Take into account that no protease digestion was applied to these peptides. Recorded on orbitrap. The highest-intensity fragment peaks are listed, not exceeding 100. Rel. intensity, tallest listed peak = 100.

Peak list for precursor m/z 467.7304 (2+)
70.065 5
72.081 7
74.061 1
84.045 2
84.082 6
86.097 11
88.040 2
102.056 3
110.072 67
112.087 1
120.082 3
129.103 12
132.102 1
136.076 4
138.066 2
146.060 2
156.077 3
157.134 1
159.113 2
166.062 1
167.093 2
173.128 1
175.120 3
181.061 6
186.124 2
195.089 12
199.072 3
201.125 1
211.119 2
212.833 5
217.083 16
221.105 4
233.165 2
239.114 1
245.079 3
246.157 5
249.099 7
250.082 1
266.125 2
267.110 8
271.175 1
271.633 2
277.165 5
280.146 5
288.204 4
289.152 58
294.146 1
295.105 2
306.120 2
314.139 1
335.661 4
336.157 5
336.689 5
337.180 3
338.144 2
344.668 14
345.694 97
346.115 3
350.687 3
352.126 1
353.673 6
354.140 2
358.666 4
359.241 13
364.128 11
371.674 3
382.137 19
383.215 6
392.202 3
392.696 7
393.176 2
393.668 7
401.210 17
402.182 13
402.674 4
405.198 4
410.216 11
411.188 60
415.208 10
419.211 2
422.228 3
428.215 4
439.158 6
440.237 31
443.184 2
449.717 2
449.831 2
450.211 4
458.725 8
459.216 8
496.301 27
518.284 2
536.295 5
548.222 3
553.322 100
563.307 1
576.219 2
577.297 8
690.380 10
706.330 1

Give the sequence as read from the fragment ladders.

Precursor (2+) at m/z 467.7304: neutral mass 933.446 Da.

y series, read from the C-terminus, beginning at water plus a proton (19.018):
y1 132.102: +113.084 = L/I
y2 288.204: +156.102 = R
y3 359.241: +71.037 = A
y4 496.301: +137.060 = H
y5 553.322: +57.021 = G
y6 690.380: +137.058 = H
From: last y ion; to: whole peptide (MH+); difference: 244.07 = perhaps D + E, or M(+15.99) + P (order unknown)

b fragments, read from the N-terminus, starting with one proton (1.007):
b2 245.079: +244.072 = perhaps D + E, or M(+15.99) + P (order unknown)
b3 382.137: +137.058 = H
b4 439.158: +57.021 = G
b5 576.219: +137.061 = H
Difference between MH+ less water and the last b ion: 340.22 = a stretch that the mass alone does not identify

That gives <244.072>HGHARL; these steps do not settle the rest. L = Leu or Ile.

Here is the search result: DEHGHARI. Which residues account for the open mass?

The gap of 244.072 is DE, calculated 244.070.
The whole peptide comes to 933.442 Da, against 933.446 measured.

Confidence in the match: 99%
Peak identities: 84.045 is immonium E-18; 86.097 is immonium L/I; 88.040 is a(1); 102.056 is immonium E; 110.072 is immonium H; 112.087 is immonium R-17; 132.102 is y(1); 167.093 is int(HG-28); 195.089 is int(HG); 217.083 is a(2); 239.114 is int(EH-28); 245.079 is b(2); 249.099 is int(EH-18); 266.125 is int(GHA); 267.110 is int(EH); 271.175 is y(2)-17; 277.165 is y(5)^2; 288.204 is y(2); 337.180 is y(6)-17^2; 345.694 is y(6)^2; 354.140 is a(3); 359.241 is y(3); 364.128 is b(3)-18; 382.137 is b(3); 393.176 is b(7)-18^2; 393.668 is b(7)-17^2; 401.210 is y(7)-18^2; 402.182 is b(7)^2; 410.216 is y(7)^2; 422.228 is int(GHAR); 439.158 is b(4); 458.725 is prec-18^2; 459.216 is prec-17^2; 496.301 is y(4); 536.295 is y(5)-17; 548.222 is a(5); 553.322 is y(5); 576.219 is b(5); 690.380 is y(6)